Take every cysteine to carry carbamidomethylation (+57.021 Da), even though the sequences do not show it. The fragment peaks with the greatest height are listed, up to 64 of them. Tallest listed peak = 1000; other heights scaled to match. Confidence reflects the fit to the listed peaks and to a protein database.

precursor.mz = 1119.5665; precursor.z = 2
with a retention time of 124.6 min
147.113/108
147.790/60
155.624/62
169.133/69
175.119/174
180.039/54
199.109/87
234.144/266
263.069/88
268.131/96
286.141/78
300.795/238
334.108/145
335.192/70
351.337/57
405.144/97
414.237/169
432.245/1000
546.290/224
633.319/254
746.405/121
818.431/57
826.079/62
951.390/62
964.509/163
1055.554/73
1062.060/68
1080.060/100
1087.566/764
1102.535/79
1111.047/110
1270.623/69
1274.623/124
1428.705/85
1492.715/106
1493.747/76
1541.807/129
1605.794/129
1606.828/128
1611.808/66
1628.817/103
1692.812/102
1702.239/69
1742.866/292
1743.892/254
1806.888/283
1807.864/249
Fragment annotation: y1 at 147.11; y2 at 234.14; y3 at 335.19; y4 at 432.25; y5 at 546.29; y6 at 633.32; y7 at 746.41; y9 at 964.51; y19^2+ at 1062.06; b2 at 263.07; b3 at 334.11; b4 at 405.14; b8 at 951.39; b11 at 1274.62; b13 at 1492.72; b14 at 1605.79; b15 at 1692.81; b16 at 1806.89; y4-H2O at 414.24; b14-CH4SO at 1541.81; parent-CH4SO^2+ at 1087.57; parent-NH3^2+ at 1111.05; internal-PT at 199.11; internal-PTS-H2O at 268.13; internal-PTS at 286.14
Matches:
1. DM[+15.9949]AAFNERPIIFALSNPTSK (confidence 0.99)
Monoisotopic mass: 2237.1151 Da
Explained intensity: 66%
Bonds covered: 13 of 19
Protein match: NADP-dependent malic enzyme (Me1, P13697)
Protein positions: 393-412
Species: Rattus norvegicus
Residues the ladder does not order: F5-R8, P9-I11, F12-A13

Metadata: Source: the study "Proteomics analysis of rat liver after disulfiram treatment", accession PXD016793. Species of origin: Rattus norvegicus. Experimental condition: strain: Sprague-Dawley; material: liver; treatment: disulfiram; dose: 100 mg/kg body weight; medium: standard diet; time: 12 weeks. Digestion enzyme: trypsin. Instrument and fragmentation method: Q Exactive, HCD.